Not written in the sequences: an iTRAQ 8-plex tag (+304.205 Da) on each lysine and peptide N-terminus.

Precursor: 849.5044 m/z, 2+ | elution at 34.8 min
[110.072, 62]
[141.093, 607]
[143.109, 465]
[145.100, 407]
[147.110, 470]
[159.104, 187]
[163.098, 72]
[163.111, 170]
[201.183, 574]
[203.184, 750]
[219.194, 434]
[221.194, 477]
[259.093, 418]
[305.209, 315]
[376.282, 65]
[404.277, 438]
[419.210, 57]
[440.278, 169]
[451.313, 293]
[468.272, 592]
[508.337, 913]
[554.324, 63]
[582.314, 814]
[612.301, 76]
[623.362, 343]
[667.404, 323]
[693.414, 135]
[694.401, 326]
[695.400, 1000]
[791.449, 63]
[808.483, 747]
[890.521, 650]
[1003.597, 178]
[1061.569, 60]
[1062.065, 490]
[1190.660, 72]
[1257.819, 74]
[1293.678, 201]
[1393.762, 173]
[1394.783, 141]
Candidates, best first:
1. YNILPVADGK (0.99)
PTMs: only the fixed ones; Calculated monoisotopic mass: 1696.9973 Da; Matched intensity: 49%; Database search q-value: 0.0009; Observed mass: 1696.994 Da
Assignments: whole tag at 305.209, a1 at 440.278, y1 at 451.313, b1 at 468.272, y2 at 508.337, a2 at 554.324, b2 at 582.314, y3 at 623.362, a3 at 667.404, y4 at 694.401, b3 at 695.400, b4-NH3 at 791.449, b4 at 808.483, y6 at 890.521, y7 at 1003.597, b8 at 1190.660

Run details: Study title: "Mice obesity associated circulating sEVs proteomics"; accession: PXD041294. Sample details: organism: Mus musculus; strain: C57BL/6; material: circulating small extracellular vesicles from blood; extract: ultracentrifugation-purified small extracellular vesicles, tryptic peptides; diet: control diet and high fat diet samples mixed (iTRAQ). Digestion protease: trypsin. These spectra were measured on Q Exactive.